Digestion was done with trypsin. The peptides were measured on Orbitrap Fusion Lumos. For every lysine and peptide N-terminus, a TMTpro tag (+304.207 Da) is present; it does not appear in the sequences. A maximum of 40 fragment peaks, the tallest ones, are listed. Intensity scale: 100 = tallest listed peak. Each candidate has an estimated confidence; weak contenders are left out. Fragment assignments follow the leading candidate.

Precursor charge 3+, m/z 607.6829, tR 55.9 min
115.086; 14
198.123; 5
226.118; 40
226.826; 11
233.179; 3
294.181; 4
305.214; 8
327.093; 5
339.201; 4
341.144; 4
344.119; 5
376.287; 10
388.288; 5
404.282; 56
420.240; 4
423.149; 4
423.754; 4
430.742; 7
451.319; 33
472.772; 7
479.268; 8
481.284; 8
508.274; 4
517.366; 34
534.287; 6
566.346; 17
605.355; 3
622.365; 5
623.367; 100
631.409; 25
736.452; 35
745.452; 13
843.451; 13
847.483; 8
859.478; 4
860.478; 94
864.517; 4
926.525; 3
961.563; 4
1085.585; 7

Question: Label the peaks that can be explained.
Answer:
451.32,y1
566.35,y2
623.37,y3
736.45,y4
864.52,y5
961.56,y6
481.28,y6++
404.28,b1
517.37,b2
631.41,b3
745.45,b4
860.48,b5
1085.59,b7
605.36,y3-H2O
847.48,y5-NH3
423.75,y5-H2O++
472.77,y6-NH3++
843.45,b5-NH3
376.29,a1
198.12,int. PQ-CO
226.12,int. PQ
339.20,int. PQI
341.14,int. DPQ
344.12,int. NND
305.21,intact tag

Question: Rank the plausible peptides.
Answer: VINNDPQIGDK (firm)

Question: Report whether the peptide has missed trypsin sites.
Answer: None present.

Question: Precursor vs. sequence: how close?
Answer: Theory gives m/z 607.6836; the error is then -1.1 ppm.

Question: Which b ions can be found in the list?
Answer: b1, b2, b3, b4, b5 and b7.

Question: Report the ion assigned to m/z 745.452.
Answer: The identity of the m/z 745.452 peak is b4: the first 4 residues (VINN), charge 1+.